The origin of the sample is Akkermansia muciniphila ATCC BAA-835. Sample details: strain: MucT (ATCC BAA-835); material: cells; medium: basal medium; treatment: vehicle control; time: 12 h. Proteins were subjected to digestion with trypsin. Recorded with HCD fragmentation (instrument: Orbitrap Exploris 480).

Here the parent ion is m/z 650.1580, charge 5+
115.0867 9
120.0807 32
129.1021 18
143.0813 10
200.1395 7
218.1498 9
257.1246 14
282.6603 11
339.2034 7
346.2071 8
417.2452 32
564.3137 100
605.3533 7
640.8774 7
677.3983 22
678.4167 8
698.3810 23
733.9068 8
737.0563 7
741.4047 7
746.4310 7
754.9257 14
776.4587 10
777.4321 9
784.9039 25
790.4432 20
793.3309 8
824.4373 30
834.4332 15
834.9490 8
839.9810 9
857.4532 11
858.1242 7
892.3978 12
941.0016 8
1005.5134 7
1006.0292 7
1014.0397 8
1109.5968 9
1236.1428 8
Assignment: AANIDLDRKVLADLAVSDEKAFDVIFAQAK (99%)
Molecular formula: C145H236N38O46
Calculated monoisotopic mass: 3245.7296 Da
Mass error: +7.4 ppm
Backbone bonds with an ion: 18 of 29
Residues whose order the peaks leave open: I4-L11, S17-D18, F22-D23, A29-K30
Ions assigned:
a2: 115.0867
Imm-F: 120.0807
y1-H2O: 129.1021
b2: 143.0813
y2-H2O: 200.1395
y2: 218.1498
b3: 257.1246
y5++: 282.6603
y6++: 339.2034
y3: 346.2071
y4: 417.2452
y5: 564.3137
b11++: 605.3533
b12++: 640.8774
y6: 677.3983
b13++: 698.3810
b21+++: 737.0563
b14++: 754.9257
y7: 776.4587
y14++: 784.9039
b15++: 790.4432
b23+++: 824.4373
y15++: 834.4332
b16++: 839.9810
b24+++: 857.4532
b18++: 941.0016
b19++: 1005.5134
y10: 1109.5968
b23++: 1236.1428